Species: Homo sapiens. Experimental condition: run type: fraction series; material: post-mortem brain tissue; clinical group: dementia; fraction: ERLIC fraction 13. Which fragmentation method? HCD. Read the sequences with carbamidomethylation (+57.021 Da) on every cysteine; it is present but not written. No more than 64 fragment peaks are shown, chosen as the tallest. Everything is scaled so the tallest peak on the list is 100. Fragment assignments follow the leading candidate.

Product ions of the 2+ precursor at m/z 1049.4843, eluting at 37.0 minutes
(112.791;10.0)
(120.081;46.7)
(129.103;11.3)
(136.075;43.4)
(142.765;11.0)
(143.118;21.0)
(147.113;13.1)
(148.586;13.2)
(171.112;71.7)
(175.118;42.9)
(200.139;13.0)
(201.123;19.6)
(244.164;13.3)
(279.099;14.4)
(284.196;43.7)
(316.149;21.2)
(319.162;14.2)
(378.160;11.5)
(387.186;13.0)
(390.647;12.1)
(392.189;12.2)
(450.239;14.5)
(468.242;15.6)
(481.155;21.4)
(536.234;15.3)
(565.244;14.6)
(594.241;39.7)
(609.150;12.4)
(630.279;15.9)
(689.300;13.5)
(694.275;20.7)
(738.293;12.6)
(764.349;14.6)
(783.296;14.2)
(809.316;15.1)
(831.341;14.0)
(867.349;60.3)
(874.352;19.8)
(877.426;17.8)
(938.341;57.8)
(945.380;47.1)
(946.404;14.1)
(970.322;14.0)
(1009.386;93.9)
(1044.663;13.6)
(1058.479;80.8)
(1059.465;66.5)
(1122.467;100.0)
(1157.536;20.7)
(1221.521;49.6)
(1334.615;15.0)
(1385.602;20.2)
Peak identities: 175.118 y1 +R, 565.244 y4 +EM(ox)N, 694.275 y5 +E, 809.316 y6 +D, 938.341 y7 +E, 1009.386 y8 +A, 1122.467 y9 +L, 1221.521 y10 +V, 1334.615 y11 +L, 171.112 b2 +VA, 284.196 b3 +L, 764.349 b7, 877.426 b8 +L, 630.279 y5-CH4SO, 874.352 y7-CH4SO, 945.380 y8-CH4SO, 1157.536 y10-CH4SO, 468.242 b5-H2O, 143.118 a2, 201.123 int(LS), 316.149 int(LSD), 387.186 int(ALSD), 481.155 int(SDYD), 136.075 imm(Y)
Putative peptide: VALSDYDLVLAEDEEM(ox)NR, very strong
Elemental formula: C88H140N22O35S
Cleavages seen: 11 of 17
Observed mass: 2096.954 Da